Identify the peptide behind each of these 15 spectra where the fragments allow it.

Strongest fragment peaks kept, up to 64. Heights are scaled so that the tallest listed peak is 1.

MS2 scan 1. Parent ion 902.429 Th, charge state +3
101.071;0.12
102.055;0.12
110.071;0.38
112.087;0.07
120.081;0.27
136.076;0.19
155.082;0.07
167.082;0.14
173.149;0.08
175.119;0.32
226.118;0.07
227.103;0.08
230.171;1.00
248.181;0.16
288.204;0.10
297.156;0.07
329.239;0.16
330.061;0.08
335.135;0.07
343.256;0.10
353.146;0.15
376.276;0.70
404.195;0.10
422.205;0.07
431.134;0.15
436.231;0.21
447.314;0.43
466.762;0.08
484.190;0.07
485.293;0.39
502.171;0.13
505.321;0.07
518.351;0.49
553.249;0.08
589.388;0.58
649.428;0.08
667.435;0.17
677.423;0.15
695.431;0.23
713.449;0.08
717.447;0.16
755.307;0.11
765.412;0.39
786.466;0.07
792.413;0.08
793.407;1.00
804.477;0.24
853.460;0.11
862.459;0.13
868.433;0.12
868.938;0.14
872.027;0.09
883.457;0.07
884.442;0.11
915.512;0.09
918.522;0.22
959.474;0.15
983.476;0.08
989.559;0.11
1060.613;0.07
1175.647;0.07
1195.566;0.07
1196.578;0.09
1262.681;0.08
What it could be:
1. (tmt)-VSS(ph)PLPS(ph)PSAMSDAANSQAAAK(tmt) [favoured]
2. (tmt)-VS(ph)SPLPS(ph)PSAMSDAANSQAAAK(tmt) [outside chance]
Positional isomers that this scan does not fully resolve.
Annotated peaks under the best match: immonium Q 101.07 | tag ion 230.17 | b1 329.24 | y1 376.28 | y2 447.31 | b3-98 485.29 | y3 518.35 | y4 589.39 | b5-98 695.43 | y5 717.45 | a5 765.41 | y6-18 786.47 | b5 793.41 | y6 804.48 | y7 918.52 | b7-98 959.47 | y8 989.56

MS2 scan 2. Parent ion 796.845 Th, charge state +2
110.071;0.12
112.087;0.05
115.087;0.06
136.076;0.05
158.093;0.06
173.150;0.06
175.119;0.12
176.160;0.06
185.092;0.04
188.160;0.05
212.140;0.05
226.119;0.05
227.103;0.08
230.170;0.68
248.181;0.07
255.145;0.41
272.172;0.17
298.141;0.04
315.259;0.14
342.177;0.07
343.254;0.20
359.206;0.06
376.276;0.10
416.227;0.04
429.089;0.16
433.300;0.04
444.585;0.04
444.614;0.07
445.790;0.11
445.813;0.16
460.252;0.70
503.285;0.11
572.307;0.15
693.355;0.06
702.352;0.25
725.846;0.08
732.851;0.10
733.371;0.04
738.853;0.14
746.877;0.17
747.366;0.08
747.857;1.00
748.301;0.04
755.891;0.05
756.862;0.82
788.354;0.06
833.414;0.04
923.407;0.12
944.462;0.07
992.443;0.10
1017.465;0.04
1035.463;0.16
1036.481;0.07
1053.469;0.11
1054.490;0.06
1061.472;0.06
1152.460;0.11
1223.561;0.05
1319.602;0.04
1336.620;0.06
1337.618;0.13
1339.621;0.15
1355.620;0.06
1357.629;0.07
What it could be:
1. (tmt)-LC(cam)S(ph)SSSSDTSPR [secure]
Annotated peaks: immonium R-17 112.09 | y1-17 158.09 | y1 175.12 | internal SP 185.09 | tag ion 230.17 | y2-17 255.15 | y2 272.17 | a1 315.26 | y3-17 342.18 | b1 343.25 | y3 359.21 | y4 460.25 | b2 503.29 | b3-98 572.31 | parent-98^2 747.86 | y9 923.41 | b8-98 1035.46 | y11-98 1152.46

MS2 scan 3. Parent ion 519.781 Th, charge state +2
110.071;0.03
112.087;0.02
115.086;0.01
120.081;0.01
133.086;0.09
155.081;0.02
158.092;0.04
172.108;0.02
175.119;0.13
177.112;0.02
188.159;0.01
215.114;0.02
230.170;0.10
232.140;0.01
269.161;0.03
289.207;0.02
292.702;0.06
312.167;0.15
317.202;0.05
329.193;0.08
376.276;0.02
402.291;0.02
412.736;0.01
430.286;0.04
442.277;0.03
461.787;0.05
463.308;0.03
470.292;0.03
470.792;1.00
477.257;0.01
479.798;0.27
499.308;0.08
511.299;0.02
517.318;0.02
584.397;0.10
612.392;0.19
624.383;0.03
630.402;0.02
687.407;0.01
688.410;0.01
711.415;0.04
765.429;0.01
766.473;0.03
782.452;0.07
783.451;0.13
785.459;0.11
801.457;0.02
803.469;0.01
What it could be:
1. (tmt)-SLS(ph)LPGR [secure]
Annotated peaks: immonium R-17 112.09 | internal PG 155.08 | y1-17 158.09 | y1 175.12 | y2-17 215.11 | tag ion 230.17 | y2 232.14 | a1 289.21 | y3-17 312.17 | b1 317.20 | y3 329.19 | a2 402.29 | b2 430.29 | y4 442.28 | parent-98^2 470.79 | b3-98 499.31 | y5-98 511.30 | b4-98 612.39 | y6-98 624.38 | b6-98 766.47

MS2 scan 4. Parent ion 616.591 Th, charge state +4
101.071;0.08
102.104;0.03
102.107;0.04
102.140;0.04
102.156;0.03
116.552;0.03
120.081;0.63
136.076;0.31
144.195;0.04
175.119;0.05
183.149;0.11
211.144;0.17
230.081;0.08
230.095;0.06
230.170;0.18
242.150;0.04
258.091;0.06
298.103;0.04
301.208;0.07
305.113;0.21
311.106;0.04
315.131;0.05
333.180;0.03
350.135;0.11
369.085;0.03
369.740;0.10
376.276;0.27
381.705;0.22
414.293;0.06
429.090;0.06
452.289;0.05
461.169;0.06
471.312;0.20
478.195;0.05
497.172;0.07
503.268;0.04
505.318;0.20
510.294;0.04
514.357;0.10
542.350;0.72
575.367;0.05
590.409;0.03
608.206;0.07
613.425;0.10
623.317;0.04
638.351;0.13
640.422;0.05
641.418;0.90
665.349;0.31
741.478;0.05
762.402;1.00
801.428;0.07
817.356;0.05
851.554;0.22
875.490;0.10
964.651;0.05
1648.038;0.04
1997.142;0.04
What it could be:
1. (tmt)-AIGAVPLIQGEYM(ox)IPC(cam)EK(tmt) [secure]
Annotated peaks: immonium Q 101.07 | immonium Y 136.08 | internal PL-28 183.15 | internal PL 211.14 | internal PC(cam)-28 230.10 | tag ion 230.17 | internal IQ 242.15 | internal PC(cam) 258.09 | b1 301.21 | internal YM(ox) 311.11 | internal QGE 315.13 | y3^2 333.18 | internal GEY 350.14 | y1 376.28 | y4^2 381.71 | b2 414.29 | internal PLIQ 452.29 | b3 471.31 | internal QGEY 478.20 | internal GEYM(ox) 497.17 | y2 505.32 | a4 514.36 | b4 542.35 | a5 613.43 | internal PLIQGE 638.35 | b5 641.42 | y3 665.35 | y4 762.40 | b7 851.55 | y5 875.49

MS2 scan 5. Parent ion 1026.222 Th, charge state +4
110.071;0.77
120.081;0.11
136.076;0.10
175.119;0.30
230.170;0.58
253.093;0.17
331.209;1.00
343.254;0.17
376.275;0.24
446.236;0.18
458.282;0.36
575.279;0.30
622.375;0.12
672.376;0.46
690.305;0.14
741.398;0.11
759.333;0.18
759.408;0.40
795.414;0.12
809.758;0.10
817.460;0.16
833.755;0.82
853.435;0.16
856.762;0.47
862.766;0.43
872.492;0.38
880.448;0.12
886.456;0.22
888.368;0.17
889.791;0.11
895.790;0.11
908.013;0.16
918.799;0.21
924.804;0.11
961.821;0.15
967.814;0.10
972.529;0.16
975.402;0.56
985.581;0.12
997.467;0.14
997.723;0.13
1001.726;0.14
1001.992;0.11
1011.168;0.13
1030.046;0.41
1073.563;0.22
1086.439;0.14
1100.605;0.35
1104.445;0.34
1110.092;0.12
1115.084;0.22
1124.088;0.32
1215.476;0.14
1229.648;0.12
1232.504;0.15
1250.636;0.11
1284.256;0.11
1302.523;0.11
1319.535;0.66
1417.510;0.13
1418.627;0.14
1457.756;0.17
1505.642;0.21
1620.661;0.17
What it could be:
1. (tmt)-LDVDSILDELDK(tmt)EDSTHDSVSQESES(ph)DEDGVR [secure]
Annotated peaks: immonium H 110.07 | y1 175.12 | tag ion 230.17 | internal HD 253.09 | y3 331.21 | b1 343.25 | y4 446.24 | b2 458.28 | y5 575.28 | b4 672.38 | y6 690.31 | b5-18 741.40 | y7-98 759.33 | b5 759.41 | b17^3 795.41 | b18^3 833.76 | b19^3 862.77 | b6 872.49 | y8-98 888.37 | b20^3 895.79 | b12^2 908.01 | b21^3 924.80 | b13^2 972.53 | y9-98 975.40 | b7 985.58 | parent-98^4 1001.73 | b14^2 1030.05 | b15^2 1073.56 | b8 1100.61 | y10-98 1104.45 | b16-18^2 1115.08 | b16^2 1124.09 | b9 1229.65 | y11-98 1232.50 | y12-98 1319.54 | y12 1417.51 | b11 1457.76 | y14-98 1505.64 | y15-98 1620.66

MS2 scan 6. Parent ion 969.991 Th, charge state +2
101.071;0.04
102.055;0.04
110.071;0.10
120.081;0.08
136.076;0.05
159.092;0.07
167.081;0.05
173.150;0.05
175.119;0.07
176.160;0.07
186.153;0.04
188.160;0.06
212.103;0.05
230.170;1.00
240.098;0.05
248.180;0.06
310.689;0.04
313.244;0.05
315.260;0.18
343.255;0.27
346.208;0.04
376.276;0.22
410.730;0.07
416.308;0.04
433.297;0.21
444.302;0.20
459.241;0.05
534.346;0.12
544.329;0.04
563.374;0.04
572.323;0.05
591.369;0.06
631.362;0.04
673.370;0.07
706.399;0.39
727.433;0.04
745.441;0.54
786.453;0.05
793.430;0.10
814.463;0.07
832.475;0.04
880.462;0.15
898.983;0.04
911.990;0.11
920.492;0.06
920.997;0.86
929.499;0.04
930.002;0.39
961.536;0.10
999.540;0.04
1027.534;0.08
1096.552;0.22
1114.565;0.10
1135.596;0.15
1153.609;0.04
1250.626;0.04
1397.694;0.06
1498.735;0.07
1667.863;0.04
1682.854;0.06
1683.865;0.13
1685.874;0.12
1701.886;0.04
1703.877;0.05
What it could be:
1. (tmt)-LTFDSSFS(ph)PNTGK(tmt) [secure]
Annotated peaks: immonium F 120.08 | internal PN 212.10 | tag ion 230.17 | a1 315.26 | b1 343.26 | y1 376.28 | a2 416.31 | y2 433.30 | b2 444.30 | y3 534.35 | a3 563.37 | b3 591.37 | y4-17 631.36 | b4 706.40 | y5-18 727.43 | y5 745.44 | b5 793.43 | y6-98 814.46 | b6 880.46 | parent-98^2 921.00 | y7-98 961.54 | a7 999.54 | b7 1027.53 | b8-98 1096.55 | y9-98 1135.60 | y10-98 1250.63 | y11-98 1397.69 | y12-98 1498.74

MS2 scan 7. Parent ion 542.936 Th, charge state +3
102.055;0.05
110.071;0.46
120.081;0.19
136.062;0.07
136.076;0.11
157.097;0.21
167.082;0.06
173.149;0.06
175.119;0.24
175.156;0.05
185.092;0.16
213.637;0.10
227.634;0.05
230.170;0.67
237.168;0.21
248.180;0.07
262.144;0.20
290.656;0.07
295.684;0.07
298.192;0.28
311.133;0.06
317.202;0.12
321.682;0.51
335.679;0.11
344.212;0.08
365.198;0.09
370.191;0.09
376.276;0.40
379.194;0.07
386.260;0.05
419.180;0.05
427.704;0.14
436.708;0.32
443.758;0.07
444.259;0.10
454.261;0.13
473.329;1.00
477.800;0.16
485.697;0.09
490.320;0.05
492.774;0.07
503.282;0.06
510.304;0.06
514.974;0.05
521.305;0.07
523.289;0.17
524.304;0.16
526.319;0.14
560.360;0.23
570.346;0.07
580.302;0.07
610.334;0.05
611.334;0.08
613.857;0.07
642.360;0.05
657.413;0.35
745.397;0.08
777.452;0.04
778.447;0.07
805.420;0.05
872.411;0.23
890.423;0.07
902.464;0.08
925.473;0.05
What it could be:
1. (tmt)-SHS(ph)FSDPSPK(tmt) [secure]
Annotated peaks: immonium H 110.07 | immonium F 120.08 | internal PS-28 157.10 | internal PS-18 167.08 | internal PS 185.09 | b2^2 227.63 | tag ion 230.17 | y2^2 237.17 | b3-98^2 262.14 | b3^2 311.13 | b1 317.20 | b4-98^2 335.68 | y1 376.28 | b5-98^2 379.19 | b5-18^2 419.18 | b6-98^2 436.71 | b2 454.26 | y2 473.33 | b6^2 485.70 | y3 560.36 | y4 657.41 | b6-98 872.41

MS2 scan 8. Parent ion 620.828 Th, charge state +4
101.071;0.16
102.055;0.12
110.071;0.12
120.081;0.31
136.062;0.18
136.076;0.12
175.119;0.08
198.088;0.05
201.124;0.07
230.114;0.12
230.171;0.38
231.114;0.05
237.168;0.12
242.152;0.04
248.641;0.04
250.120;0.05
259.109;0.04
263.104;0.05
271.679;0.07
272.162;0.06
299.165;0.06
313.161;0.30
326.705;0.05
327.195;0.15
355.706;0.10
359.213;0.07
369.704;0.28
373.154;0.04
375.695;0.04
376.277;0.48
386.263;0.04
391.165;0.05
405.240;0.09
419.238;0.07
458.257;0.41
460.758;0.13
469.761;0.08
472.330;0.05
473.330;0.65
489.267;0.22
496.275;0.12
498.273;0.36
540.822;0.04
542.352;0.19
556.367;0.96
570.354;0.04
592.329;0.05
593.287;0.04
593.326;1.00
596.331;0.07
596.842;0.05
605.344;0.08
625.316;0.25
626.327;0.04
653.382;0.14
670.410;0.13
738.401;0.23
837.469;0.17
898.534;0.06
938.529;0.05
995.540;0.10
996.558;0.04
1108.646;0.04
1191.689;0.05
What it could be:
1. (tmt)-EHELVTGLTQFDLQS(ph)PK(tmt) [secure]
Annotated peaks: immonium Q 101.07 | immonium E 102.06 | immonium H 110.07 | immonium F 120.08 | internal VT 201.12 | internal TQ 230.11 | tag ion 230.17 | y2^2 237.17 | internal LQ 242.15 | b2^2 248.64 | internal FD 263.10 | y3-98^2 271.68 | internal TGL 272.16 | b3^2 313.16 | b1 359.21 | b4^2 369.70 | y4-18^2 375.70 | y1 376.28 | internal QFD 391.17 | b5^2 419.24 | b6-18^2 460.76 | b6^2 469.76 | y2 473.33 | b7-18^2 489.27 | b2 496.28 | b7^2 498.27 | y3-98 542.35 | parent-98^4 596.33 | b9^2 605.34 | b3 625.32 | y4-98 670.41 | b4 738.40 | b5 837.47 | b7 995.54

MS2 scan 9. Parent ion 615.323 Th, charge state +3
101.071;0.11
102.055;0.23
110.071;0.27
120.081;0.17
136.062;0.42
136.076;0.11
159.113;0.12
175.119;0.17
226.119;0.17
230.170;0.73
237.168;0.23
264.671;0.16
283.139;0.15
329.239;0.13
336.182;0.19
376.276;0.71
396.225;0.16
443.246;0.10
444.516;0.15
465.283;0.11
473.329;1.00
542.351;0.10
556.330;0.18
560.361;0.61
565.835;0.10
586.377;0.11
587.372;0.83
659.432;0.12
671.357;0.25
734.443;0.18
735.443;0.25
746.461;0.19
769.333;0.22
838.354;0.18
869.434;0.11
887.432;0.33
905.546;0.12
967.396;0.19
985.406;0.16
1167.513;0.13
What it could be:
1. (tmt)-SGS(ph)LDSELSVSPK(tmt) [favoured]
2. (tmt)-S(ph)GSLDSELSVSPK(tmt) [outside chance]
Positional isomers that this scan does not fully resolve.
Annotated peaks under the best match: immonium E 102.06 | tag ion 230.17 | y2^2 237.17 | y1 376.28 | b3-98 443.25 | y2 473.33 | y3-18 542.35 | b4-98 556.33 | y3 560.36 | y4 659.43 | b5-98 671.36 | y5 746.46 | b5 769.33 | b6-18 838.35 | b7-98 887.43 | b7-18 967.40 | b7 985.41 | b9-18 1167.51

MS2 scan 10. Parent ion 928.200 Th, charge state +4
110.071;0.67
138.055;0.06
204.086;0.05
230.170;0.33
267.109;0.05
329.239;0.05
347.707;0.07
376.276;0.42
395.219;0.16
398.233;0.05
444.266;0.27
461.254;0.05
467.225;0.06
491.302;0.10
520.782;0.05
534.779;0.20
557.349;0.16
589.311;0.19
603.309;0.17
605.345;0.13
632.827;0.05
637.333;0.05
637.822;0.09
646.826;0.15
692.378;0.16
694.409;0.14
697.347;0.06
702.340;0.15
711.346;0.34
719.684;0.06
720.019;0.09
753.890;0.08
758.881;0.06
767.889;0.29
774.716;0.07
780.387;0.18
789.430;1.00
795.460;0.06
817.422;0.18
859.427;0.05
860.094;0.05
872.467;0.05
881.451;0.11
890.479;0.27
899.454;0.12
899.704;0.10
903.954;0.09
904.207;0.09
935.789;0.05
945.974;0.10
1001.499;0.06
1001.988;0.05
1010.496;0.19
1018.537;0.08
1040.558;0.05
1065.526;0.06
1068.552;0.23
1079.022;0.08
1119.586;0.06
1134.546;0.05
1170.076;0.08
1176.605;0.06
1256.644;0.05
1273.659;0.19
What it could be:
1. (tmt)-VDLHTSGEHSELVQEEHLS(ph)PGTQTPSNDK(tmt) [secure]
Annotated peaks: immonium H 110.07 | tag ion 230.17 | internal EH 267.11 | b1 329.24 | b4^2 347.71 | y1 376.28 | y5^2 395.22 | b5^2 398.23 | b2 444.27 | b7-18^2 461.25 | internal DLHT 467.23 | y2 491.30 | b8^2 534.78 | b3 557.35 | b9^2 603.31 | y3 605.35 | y10^2 637.33 | b10-18^2 637.82 | b10^2 646.83 | y4 692.38 | b4 694.41 | b11-18^2 702.34 | b11^2 711.35 | b17^3 719.68 | b17^3 isotope 720.02 | b12-18^2 758.88 | b12^2 767.89 | y5 789.43 | b5 795.46 | b13^2 817.42 | y6-18 872.47 | b14^2 881.45 | y6 890.48 | b15^2 945.97 | b16-17^2 1001.99 | b16^2 1010.50 | y7 1018.54 | a8 1040.56 | b8 1068.55 | b17^2 1079.02 | y8 1119.59 | b19-98^2 1170.08 | y9 1176.61 | y10 1273.66

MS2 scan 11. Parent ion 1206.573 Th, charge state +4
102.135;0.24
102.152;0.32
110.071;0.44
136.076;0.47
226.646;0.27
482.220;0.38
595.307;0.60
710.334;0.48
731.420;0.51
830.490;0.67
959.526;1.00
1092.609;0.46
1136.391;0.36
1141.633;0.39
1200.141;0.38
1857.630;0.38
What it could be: no reliable match

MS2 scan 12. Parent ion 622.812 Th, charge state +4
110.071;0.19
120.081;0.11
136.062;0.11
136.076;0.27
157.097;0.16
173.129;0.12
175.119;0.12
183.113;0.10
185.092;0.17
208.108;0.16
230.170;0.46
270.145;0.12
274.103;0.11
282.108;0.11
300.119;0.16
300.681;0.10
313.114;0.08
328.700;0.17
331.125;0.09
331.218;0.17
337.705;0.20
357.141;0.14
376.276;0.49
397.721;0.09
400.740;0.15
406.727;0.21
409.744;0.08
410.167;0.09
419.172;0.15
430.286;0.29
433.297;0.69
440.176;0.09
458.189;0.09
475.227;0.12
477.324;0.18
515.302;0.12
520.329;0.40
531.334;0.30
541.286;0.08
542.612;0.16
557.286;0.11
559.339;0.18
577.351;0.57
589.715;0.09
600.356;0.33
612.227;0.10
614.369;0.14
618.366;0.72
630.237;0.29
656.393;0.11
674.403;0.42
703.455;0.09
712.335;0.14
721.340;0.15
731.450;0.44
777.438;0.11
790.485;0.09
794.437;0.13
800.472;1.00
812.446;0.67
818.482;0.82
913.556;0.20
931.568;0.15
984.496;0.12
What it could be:
1. (tmt)-TVTSLSLPSDGTGDSS(ph)PGSGK(tmt) [uncertain]
2. (tmt)-TVTSLSLPSDGTGDS(ph)SPGSGK(tmt) [outside chance]
3. (tmt)-TVTSLSLPS(ph)DGTGDSSPGSGK(tmt) [outside chance]
4. (tmt)-TVTSLSLPSDGT(ph)GDSSPGSGK(tmt) [outside chance]
Positional isomers that this scan does not fully resolve.
Annotated peaks under the best match: internal PS-28 157.10 | internal PS 185.09 | tag ion 230.17 | internal DGT 274.10 | internal PSD-18 282.11 | internal PSD 300.12 | y5-18^2 328.70 | internal DGTG 331.13 | b1 331.22 | y5^2 337.71 | internal PSDG 357.14 | y1 376.28 | b2 430.29 | y2 433.30 | internal PSDGT 458.19 | y3 520.33 | b3 531.33 | y4-18 559.34 | y4 577.35 | b4-18 600.36 | b4 618.37 | y5-18 656.39 | y5 674.40 | a5 703.46 | b5 731.45 | a6 790.49 | b6-18 800.47 | b6 818.48 | b7-18 913.56 | b7 931.57

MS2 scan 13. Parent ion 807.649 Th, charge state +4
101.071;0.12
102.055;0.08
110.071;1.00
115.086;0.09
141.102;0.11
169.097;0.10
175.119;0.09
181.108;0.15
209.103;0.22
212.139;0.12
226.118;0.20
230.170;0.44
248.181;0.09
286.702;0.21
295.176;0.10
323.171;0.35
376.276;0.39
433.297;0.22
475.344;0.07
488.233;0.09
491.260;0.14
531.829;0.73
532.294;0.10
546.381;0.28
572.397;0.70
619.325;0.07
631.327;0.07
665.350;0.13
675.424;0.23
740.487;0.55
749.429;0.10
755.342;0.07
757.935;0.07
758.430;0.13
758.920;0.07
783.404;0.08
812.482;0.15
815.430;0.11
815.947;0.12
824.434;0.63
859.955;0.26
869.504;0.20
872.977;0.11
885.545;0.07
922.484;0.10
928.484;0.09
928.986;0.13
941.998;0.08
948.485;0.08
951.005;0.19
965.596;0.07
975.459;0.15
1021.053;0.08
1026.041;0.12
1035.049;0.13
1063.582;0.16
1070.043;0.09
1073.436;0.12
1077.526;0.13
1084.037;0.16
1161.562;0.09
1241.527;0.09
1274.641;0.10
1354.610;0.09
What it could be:
1. (tmt)-SQSAS(ph)STDVSIHAPSEATVGHGHELGK(tmt) [uncertain]
2. (tmt)-S(ph)QSASSTDVSIHAPSEATVGHGHELGK(tmt) [outside chance]
3. (tmt)-SQS(ph)ASSTDVSIHAPSEATVGHGHELGK(tmt) [outside chance]
4. (tmt)-SQSASS(ph)TDVSIHAPSEATVGHGHELGK(tmt) [outside chance]
Positional isomers that this scan does not fully resolve.
Annotated peaks under the best match: immonium Q 101.07 | immonium E 102.06 | immonium H 110.07 | tag ion 230.17 | y1 376.28 | y2 433.30 | b3 532.29 | y3 546.38 | y16^3 619.33 | y4 675.42 | b12^2 755.34 | y5 812.48 | y14-18^2 815.43 | y14^2 824.43 | y15^2 859.96 | y6 869.50 | y16^2 928.48 | y16^2 isotope 928.99 | b8-98 975.46 | y8 1063.58 | b8 1073.44 | b10-98 1161.56 | b10-18 1241.53 | b11-98 1274.64 | b11-18 1354.61

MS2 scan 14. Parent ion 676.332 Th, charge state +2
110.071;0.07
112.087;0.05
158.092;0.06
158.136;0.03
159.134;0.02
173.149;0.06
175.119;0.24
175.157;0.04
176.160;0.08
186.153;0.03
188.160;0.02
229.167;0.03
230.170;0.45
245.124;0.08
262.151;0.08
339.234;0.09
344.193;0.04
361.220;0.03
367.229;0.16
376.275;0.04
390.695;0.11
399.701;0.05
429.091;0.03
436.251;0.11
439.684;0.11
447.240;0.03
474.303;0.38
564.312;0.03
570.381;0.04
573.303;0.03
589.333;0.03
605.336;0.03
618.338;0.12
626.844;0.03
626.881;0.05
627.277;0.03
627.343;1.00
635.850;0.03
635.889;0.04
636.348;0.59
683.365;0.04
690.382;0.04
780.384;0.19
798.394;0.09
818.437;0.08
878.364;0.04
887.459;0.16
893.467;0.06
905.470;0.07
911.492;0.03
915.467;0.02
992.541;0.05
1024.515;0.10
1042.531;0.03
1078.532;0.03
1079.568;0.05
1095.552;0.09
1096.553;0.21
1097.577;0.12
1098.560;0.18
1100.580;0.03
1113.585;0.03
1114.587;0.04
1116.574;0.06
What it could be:
1. (tmt)-HS(ph)QTDLVSR [secure]
Annotated peaks: immonium H 110.07 | immonium R-17 112.09 | y1-17 158.09 | y1 175.12 | tag ion 230.17 | y2-17 245.12 | y2 262.15 | a1 339.23 | y3-17 344.19 | y3 361.22 | b1 367.23 | b5-98^2 390.70 | b2-98 436.25 | b5^2 439.68 | b6-98^2 447.24 | y4 474.30 | b3-98 564.31 | y5 589.33 | parent-98^2 627.34 | y6 690.38 | b5-98 780.38 | y7 818.44 | b5 878.36 | y8-98 887.46 | b6-98 893.47 | b7-98 992.54 | b8-98 1079.57

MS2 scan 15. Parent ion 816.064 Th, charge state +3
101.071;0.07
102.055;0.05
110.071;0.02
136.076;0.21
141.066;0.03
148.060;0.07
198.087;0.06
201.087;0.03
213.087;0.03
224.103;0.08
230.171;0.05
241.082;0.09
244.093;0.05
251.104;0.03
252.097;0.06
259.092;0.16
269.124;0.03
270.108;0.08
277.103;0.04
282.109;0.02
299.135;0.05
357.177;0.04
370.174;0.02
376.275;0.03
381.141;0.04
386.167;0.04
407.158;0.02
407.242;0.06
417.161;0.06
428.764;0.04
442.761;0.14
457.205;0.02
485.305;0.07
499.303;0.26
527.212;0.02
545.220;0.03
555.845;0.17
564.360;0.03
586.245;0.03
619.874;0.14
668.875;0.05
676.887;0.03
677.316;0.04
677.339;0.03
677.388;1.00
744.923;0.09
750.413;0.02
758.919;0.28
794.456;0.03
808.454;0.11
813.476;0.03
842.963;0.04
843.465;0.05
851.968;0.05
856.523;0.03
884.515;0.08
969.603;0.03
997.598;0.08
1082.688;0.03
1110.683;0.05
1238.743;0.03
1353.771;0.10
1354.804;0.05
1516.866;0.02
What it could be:
1. (tmt)-RAEVQALLQDYVSTQS(ph)AEE [favoured]
2. (tmt)-RAEVQALLQDYVS(ph)TQSAEE [outside chance]
3. (tmt)-RAEVQALLQDYVST(ph)QSAEE [outside chance]
Positional isomers that this scan does not fully resolve.
Annotated peaks under the best match: immonium Q 101.07 | immonium E 102.06 | immonium Y 136.08 | y1 148.06 | internal AE 201.09 | tag ion 230.17 | internal QD 244.09 | y2-18 259.09 | y2 277.10 | internal EVQ 357.18 | internal QDY 407.16 | b5^2 407.24 | y4-98 417.16 | b6^2 442.76 | b7^2 499.30 | y5-98 545.22 | b8^2 555.85 | b9^2 619.87 | b10-17^2 668.88 | b10^2 677.39 | b11-17^2 750.41 | b11^2 758.92 | b12^2 808.45 | b5 813.48 | b13-18^2 842.96 | b13-17^2 843.47 | b13^2 851.97 | a6 856.52 | b6 884.52 | a7 969.60 | b7 997.60 | a8 1082.69 | b8 1110.68 | b9 1238.74 | b10 1353.77

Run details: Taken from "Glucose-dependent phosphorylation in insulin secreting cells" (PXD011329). The sample under study is from Rattus norvegicus. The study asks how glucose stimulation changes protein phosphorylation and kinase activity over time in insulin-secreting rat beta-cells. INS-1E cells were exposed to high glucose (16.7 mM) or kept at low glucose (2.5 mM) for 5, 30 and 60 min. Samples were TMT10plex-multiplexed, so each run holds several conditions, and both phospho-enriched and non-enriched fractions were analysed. For digestion, trypsin was used. Tandem mass spectra were obtained on LTQ Orbitrap Elite.